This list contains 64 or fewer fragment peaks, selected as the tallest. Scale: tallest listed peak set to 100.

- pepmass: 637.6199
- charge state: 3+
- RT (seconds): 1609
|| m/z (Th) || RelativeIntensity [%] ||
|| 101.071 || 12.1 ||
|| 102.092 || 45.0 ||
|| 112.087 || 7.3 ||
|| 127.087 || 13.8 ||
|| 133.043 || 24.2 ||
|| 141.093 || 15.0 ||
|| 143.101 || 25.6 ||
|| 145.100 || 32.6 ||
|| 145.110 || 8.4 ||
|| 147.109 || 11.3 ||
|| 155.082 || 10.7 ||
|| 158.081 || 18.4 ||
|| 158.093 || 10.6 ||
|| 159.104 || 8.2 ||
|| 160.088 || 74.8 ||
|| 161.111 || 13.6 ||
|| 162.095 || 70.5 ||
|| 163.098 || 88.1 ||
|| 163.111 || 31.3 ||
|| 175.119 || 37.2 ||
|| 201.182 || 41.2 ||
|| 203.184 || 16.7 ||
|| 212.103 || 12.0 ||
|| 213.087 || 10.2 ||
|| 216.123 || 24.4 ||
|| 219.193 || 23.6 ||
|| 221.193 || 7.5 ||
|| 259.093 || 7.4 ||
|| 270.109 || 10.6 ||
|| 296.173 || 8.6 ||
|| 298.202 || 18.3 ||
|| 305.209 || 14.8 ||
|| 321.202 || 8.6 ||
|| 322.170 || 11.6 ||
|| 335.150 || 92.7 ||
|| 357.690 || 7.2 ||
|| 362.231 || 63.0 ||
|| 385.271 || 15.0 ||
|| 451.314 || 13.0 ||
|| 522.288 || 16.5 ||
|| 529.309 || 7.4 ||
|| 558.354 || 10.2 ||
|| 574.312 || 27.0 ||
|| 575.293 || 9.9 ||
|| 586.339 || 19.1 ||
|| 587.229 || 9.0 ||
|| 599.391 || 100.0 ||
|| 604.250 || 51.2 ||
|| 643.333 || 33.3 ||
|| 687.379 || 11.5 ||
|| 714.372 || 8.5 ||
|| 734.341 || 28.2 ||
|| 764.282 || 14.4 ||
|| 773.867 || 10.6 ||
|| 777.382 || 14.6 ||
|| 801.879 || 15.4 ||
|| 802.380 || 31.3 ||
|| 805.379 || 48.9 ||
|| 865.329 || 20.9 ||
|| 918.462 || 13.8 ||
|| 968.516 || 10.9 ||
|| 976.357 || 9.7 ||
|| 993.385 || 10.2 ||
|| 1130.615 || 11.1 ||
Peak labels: y1 at 175.119, y2 at 335.150, y5 at 604.250, y6 at 764.282, y7 at 865.329, y8 at 993.385, b1 at 362.231, b3 at 574.312, b4 at 734.341, b5 at 805.379, b6 at 918.462, y1-NH3 at 158.093, y5-NH3 at 587.229, y8-NH3 at 976.357, a5 at 777.382, int(PGD) at 270.109, immonium Q at 101.071, immonium R-NH3 at 112.087, immonium C(cam) at 133.043
Candidate peptides:
1. (+304.21)-GPDC(+57.02)AIQTC(+57.02)PGDC(+57.02)R, 0.99
Modifications: an iTRAQ 8-plex tag on the N-terminus, carbamidomethylation on C4, carbamidomethylation on C9 and carbamidomethylation on C13 | Elemental formula: C68[13C]7H123N24[15N]O27S3 | Precursor error: -0.5 ppm | Matched intensity: 34% | From protein: Tenascin-X (TNXB, P22105) | Protein's organism: Homo sapiens | Order taken from the database: P2-D3, P10-D12

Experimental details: The sample originates from Homo sapiens. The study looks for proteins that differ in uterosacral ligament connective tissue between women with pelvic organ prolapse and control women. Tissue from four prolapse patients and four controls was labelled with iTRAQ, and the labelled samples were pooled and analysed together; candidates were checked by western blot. Sample details: material: uterosacral ligament connective tissue. enzyme=trypsin. The spectra were recorded on Q Exactive.